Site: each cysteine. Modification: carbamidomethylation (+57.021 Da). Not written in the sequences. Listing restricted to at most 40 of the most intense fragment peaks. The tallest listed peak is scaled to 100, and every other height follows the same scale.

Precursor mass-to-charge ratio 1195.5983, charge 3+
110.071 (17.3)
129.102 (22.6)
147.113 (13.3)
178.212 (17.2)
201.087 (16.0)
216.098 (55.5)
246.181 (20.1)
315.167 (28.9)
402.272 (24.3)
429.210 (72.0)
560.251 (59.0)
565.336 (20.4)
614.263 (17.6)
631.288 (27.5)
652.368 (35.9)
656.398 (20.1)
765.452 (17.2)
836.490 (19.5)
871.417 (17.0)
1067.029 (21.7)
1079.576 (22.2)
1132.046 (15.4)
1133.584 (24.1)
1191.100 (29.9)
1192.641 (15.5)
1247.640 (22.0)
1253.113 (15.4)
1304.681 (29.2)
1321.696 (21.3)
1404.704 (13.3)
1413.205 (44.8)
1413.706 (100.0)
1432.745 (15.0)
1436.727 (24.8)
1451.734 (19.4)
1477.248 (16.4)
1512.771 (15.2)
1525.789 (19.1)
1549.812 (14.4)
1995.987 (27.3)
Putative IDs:
#1 (ac)-TGVNM(ox)AKPVSYVFHGGSGSTIDEINEALSYGVVK - 0.90
PTMs: acetylation on the N-terminus and oxidation on M5
Calculated mass: 3583.7505 Da
Precursor mass error: +6.3 ppm
Backbone bonds with an ion: 18 of 33
Measured neutral mass: 3583.773 Da
Residues whose order the peaks leave open: T1-G2, V3-M5, V9-F13, G15-T20, E23-I24, N25-E26, G31-V32
Peak labels:
110.071 (17.3) "H immonium"
129.102 (22.6) "y1-H2O"
147.113 (13.3) "y1"
178.212 (17.2) "?"
201.087 (16.0) "b2"
216.098 (55.5) "?"
246.181 (20.1) "y2"
315.167 (28.9) "?"
402.272 (24.3) "y4"
429.210 (72.0) "b8^2"
560.251 (59.0) "?"
565.336 (20.4) "y5"
614.263 (17.6) "b6-H2O"
631.288 (27.5) "?"
652.368 (35.9) "y6"
656.398 (20.1) "?"
765.452 (17.2) "y7"
836.490 (19.5) "y8"
871.417 (17.0) "?"
1067.029 (21.7) "y21^2"
1079.576 (22.2) "y10"
1132.046 (15.4) "y22-NH3^2"
1133.584 (24.1) "?"
1191.100 (29.9) "?"
1192.641 (15.5) "?"
1247.640 (22.0) "?"
1253.113 (15.4) "?"
1304.681 (29.2) "y12-NH3"
1321.696 (21.3) "y12"
1404.704 (13.3) "y27-NH3^2"
1413.205 (44.8) "y27^2"
1413.706 (100.0) "y27^2 M+1"
1432.745 (15.0) "?"
1436.727 (24.8) "y13"
1451.734 (19.4) "?"
1477.248 (16.4) "y28^2"
1512.771 (15.2) "y29^2"
1525.789 (19.1) "b14-CH4SO"
1549.812 (14.4) "y14"
1995.987 (27.3) "y20"

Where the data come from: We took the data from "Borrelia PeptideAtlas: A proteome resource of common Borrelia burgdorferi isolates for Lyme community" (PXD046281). The sample is from Borreliella burgdorferi. Conditions of this sample: run type: fraction series; strain: B31-5A4; extract: total proteome, high pH reversed-phase fractionation; fraction: fraction 9.